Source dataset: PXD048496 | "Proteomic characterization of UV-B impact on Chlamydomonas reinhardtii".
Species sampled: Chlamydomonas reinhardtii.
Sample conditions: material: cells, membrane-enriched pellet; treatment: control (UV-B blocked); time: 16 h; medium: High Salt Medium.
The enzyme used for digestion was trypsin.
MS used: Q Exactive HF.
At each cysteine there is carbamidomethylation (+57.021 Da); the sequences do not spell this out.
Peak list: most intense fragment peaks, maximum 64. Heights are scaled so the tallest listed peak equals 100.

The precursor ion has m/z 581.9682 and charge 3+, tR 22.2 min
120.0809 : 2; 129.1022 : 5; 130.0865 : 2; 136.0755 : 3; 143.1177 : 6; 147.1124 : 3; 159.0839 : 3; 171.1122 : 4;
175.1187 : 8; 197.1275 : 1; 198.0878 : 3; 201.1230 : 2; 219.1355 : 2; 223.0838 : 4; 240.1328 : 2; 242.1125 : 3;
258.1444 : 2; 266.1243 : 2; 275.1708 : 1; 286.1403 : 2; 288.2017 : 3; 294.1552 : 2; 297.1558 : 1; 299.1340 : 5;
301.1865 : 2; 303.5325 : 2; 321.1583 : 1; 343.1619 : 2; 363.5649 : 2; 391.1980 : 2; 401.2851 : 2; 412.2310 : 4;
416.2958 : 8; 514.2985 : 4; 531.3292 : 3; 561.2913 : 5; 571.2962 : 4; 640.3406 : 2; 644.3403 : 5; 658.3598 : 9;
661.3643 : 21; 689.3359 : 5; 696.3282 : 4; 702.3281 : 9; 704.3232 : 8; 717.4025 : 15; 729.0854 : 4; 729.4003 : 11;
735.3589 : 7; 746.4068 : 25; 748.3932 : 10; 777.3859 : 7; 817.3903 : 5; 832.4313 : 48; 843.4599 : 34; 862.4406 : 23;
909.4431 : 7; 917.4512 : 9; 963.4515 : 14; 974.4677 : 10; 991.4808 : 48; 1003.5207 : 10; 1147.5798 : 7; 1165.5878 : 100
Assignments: 147.1124 y1 +K | 275.1708 y2 +Q | 412.2310 y3 +H | 658.3598 y5 +FV | 729.4003 y6 +A | 702.3281 b6 | 735.3589 b13^2 | 129.1022 y1-18 | 130.0865 y1-17 | 258.1444 y2-17 | 120.0809 imm(F)
Peptide candidates:
  SKEEEVVDVAFVHQK (highly likely, 90%)
Error: -0.7 ppm; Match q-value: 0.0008; Protein: Uncharacterized protein (CHLRE_16g657550v5, A0A2K3CTA4); Location: 552-566; Order taken from the database: S1-V6, V7-V9, F11-V12